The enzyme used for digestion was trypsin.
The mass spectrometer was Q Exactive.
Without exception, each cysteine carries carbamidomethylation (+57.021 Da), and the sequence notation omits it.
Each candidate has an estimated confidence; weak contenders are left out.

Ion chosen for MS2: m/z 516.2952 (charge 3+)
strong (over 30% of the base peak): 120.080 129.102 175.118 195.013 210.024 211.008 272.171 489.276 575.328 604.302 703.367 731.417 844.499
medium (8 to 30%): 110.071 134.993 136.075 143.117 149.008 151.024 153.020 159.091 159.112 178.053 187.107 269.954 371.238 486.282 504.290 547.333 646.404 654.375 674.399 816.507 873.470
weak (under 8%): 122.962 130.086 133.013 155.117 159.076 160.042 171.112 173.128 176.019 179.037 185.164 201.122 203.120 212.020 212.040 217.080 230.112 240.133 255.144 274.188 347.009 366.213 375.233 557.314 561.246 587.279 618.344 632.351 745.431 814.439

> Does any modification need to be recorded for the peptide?
The answer is no.

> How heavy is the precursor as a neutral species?
The value is 1545.864 Da, the product of (m/z − 1.00728) and 3.

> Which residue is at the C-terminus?
Arginine [R].

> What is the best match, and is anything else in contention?
SRFLAVGLVDNTVR
Reliability: very strong, 99%

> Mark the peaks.
120.08 imm. F | 143.12 internal-AV-CO | 171.11 internal-AV | 173.13 internal-TV-CO | 175.12 y1 | 201.12 internal-TV | 274.19 y2 | 366.21 b7^2 | 375.23 y3 | 486.28 b4-H2O | 489.28 y4 | 504.29 b4 | 547.33 a5 | 557.31 b5-H2O | 575.33 b5 | 587.28 y5-NH3 | 604.30 y5 | 646.40 a6 | 674.40 b6 | 703.37 y6 | 731.42 b7 | 816.51 a8 | 844.50 b8 | 873.47 y8

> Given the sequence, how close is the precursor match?
A theoretical m/z of 516.2949 puts the error at +0.7 ppm.

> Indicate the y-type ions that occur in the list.
y1, y2, y3, y4, y5, y6 and y8.

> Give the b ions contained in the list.
b4, b5, b6, b7 and b8.

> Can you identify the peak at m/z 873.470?
m/z 873.470 is labelled y8, which refers to the last 8 residues (GLVDNTVR), charge 1+.